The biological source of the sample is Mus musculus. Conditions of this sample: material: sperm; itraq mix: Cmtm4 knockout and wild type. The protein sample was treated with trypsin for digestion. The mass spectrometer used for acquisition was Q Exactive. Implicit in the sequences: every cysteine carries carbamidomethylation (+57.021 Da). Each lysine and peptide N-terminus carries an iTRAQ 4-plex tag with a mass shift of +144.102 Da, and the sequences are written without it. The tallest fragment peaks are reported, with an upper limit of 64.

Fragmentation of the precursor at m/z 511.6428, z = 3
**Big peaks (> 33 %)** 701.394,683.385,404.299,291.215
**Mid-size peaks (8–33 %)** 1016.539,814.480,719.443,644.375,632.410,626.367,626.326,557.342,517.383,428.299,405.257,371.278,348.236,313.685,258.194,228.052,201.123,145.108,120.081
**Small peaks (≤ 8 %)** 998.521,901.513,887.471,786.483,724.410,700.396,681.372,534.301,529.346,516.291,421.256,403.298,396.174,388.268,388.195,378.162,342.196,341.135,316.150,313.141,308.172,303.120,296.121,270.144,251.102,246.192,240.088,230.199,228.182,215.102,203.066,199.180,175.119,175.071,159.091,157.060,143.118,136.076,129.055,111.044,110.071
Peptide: ILGESGISDIIK (secure, 99%)
Precursor error: +0.0 ppm; Explained intensity: 73%; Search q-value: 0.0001; Source protein: L-lactate dehydrogenase (Ldhal6b, Q8BVP2); Measured neutral mass: 1531.907 Da; Specificity: one end was not made by the enzyme
What each peak is:
  291.22 y1 +K
  404.30 y2 +I
  517.38 y3 +I
  632.41 y4 +D
  719.44 y5 +S
  258.19 b1 +I
  371.28 b2 +L
  428.30 b3 +G
  557.34 b4 +E
  644.38 b5 +S
  701.39 b6 +G
  814.48 b7 +I
  901.51 b8 +S
  1016.54 b9 +D
  626.37 b5-H2O
  683.39 b6-H2O
  998.52 b9-H2O
  230.20 a1
  529.35 a4
  786.48 a7
  175.07 internal SD-CO
  201.12 internal IS
  203.07 internal SD
  316.15 internal ISD
  145.11 cleaved tag